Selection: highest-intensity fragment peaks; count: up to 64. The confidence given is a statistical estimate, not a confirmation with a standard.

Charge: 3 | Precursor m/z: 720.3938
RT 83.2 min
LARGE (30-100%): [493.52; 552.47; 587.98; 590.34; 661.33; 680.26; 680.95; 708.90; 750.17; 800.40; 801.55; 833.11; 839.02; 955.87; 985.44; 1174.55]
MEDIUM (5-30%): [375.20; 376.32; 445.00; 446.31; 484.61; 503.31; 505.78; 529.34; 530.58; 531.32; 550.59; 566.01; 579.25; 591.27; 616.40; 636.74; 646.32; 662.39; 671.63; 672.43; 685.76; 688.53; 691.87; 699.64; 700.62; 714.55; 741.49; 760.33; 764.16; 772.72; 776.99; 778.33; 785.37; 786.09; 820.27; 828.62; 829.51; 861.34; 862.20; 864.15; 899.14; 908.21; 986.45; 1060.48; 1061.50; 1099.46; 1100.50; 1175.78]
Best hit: (+229.16)-TVVSPSPYNPQVASGTLGR
Reliability: very strong, 99%
Mods: a TMT 6/10/11-plex tag on the N-terminus
Theoretical neutral mass: 2158.1585 Da
Error: +0.5 ppm
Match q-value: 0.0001
From protein: 480-kDa ankyrinG (Ank3, W6PPR4)
Species: Mus musculus
Precursor neutral mass: 2158.160 Da
Residues whose order the peaks leave open: T1-V3, P5-S6, P7-Y8, L17-R19
What each peak is:
| m/z | ion |
|---|---|
| 446.31 | y4 |
| 503.31 | y5 |
| 590.34 | y6 |
| 661.33 | y7 |
| 760.33 | y8 |
| 445.00 | y9^2 |
| 985.44 | y10 |
| 493.52 | y10^2 |
| 1099.46 | y11 |
| 550.59 | y11^2 |
| 680.26 | y13^2 |
| 772.72 | y15^2 |
| 529.34 | b3 |
| 616.40 | b4 |
| 800.40 | b6 |
| 1060.48 | b8 |
| 1174.55 | b9 |
| 587.98 | b9^2 |
| 700.62 | b11^2 |
| 750.17 | b12^2 |
| 785.37 | b13^2 |
| 908.21 | b16^2 |
| 899.14 | b16-H2O^2 |
| 714.55 | parent-H2O^3 |
| 591.27 | y6 13C |
| 662.39 | y7 13C |
| 801.55 | b6 13C |
| 986.45 | y10 13C |
| 1061.50 | b8 13C |

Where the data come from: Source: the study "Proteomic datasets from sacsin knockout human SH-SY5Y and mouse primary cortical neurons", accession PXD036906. The sample was obtained from Mus musculus. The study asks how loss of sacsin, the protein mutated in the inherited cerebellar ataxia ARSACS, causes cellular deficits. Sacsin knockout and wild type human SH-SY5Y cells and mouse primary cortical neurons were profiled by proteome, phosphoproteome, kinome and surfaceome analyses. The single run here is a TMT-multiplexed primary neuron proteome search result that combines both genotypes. enzyme=trypsin. Precursors were fragmented using CID. Fragment m/z values are accurate only to about 0.5.